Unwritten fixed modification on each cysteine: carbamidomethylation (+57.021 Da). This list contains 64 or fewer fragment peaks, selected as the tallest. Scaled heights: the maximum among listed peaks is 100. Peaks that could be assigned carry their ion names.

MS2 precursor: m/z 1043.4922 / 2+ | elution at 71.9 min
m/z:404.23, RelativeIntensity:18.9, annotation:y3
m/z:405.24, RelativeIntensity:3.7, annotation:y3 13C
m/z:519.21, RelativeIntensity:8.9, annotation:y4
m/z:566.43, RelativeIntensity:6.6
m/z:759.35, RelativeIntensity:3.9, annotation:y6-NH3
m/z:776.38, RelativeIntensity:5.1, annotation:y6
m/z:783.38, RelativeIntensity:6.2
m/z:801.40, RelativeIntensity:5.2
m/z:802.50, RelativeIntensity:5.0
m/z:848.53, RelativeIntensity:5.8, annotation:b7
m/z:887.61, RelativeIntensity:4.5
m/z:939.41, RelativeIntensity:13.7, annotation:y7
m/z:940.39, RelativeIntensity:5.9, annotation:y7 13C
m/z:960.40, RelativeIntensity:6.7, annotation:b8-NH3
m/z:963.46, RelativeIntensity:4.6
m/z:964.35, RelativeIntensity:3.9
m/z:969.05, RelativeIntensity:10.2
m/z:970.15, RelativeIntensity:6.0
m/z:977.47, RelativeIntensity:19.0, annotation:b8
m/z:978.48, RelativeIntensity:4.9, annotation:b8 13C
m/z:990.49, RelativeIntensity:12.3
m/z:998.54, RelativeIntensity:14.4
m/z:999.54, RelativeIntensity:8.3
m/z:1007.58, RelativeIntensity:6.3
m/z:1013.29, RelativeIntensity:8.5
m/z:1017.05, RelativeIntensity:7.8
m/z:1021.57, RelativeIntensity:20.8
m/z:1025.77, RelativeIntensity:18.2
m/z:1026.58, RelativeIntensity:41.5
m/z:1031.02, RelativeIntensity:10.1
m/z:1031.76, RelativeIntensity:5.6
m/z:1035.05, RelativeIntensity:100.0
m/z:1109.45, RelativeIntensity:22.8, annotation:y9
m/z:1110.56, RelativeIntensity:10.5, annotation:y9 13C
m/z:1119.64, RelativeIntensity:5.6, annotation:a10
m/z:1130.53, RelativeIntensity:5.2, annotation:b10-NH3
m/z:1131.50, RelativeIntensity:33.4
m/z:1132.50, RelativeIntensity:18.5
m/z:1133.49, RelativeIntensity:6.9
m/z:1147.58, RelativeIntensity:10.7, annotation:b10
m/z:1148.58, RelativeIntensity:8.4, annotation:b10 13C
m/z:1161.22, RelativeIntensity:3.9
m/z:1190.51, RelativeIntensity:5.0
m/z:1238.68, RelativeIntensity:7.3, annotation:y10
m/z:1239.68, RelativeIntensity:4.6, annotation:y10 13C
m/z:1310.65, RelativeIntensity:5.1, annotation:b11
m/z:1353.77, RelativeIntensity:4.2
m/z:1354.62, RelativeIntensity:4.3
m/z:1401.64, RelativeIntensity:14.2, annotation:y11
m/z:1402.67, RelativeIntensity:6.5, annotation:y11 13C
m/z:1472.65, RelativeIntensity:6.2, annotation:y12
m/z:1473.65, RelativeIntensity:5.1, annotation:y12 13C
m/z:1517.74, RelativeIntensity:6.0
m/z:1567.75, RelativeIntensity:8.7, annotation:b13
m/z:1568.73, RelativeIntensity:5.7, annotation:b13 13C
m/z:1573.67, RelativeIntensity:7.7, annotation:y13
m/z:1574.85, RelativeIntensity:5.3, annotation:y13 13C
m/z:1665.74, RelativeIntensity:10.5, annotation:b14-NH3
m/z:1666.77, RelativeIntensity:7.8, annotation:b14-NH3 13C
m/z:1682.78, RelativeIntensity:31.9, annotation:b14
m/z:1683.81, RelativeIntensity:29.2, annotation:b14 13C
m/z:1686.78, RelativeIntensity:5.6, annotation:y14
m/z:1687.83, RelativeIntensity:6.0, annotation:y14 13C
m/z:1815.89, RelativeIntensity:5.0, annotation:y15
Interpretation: NRELTAYEAVYQEDQTR
How sure: secure
Modified residues: none; Molecular formula: C88H136N26O33; Monoisotopic mass: 2084.9763 Da; Error: -3.1 ppm; Matched intensity: 46%; Source protein: ATP synthase F(0) complex subunit e, mitochondrial (CGI_10028023, K1REP0); Protein positions: 35-51; Taxon: Magallana gigas

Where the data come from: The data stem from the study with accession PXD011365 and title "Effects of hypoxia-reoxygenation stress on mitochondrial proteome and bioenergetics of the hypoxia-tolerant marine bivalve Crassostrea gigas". Sample species: Magallana gigas. Recorded for this sample: material: gill mitochondria; extract: phosphoprotein-enriched mitochondrial proteins. Digestion enzyme: trypsin. Fragmentation = CID. Fragment tolerance: 0.5 m/z.